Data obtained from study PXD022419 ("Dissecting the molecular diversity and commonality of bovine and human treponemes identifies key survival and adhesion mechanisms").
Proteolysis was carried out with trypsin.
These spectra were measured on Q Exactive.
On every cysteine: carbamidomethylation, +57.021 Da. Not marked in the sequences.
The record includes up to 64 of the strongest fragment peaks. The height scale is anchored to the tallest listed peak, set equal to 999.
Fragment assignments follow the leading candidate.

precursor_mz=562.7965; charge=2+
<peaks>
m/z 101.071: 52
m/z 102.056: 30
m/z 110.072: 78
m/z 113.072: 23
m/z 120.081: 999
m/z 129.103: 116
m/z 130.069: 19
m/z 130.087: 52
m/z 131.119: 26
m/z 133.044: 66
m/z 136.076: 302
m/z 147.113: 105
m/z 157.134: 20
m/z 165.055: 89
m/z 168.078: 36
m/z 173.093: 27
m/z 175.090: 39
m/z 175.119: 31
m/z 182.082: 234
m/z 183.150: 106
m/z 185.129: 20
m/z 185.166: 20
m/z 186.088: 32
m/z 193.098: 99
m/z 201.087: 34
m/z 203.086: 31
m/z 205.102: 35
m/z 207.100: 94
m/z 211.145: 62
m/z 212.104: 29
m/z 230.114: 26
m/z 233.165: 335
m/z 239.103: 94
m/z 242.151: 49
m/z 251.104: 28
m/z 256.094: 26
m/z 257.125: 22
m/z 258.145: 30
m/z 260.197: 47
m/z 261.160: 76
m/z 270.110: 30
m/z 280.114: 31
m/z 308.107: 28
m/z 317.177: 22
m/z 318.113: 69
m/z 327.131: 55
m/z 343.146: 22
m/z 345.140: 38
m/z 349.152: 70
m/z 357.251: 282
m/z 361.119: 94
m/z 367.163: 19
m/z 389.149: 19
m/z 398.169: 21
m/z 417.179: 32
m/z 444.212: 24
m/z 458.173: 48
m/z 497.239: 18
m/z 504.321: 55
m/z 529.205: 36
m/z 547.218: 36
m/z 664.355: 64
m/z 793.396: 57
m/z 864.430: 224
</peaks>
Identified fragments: y1 147.11; y2 260.20; y3 357.25; y4 504.32; y5 664.36; y6 793.40; y7 864.43; b2 261.16; y1-H2O 129.10; y1-NH3 130.09; a2 233.17; internal LA-CO 157.13; internal AE-CO 173.09; internal PI-CO 183.15; internal LA 185.13; internal AE 201.09; internal PI 211.15; internal CF-CO 280.11; internal CF 308.11; internal AEC 361.12; immonium E 102.06; immonium F 120.08; immonium C(cam) 133.04
Ranking: {"FLAECFPIK": "99%"}
Elemental formula: C54H81N11O13S; Calculated monoisotopic mass: 1123.5736 Da; Precursor error: +4.3 ppm; Bond coverage: 7 of 8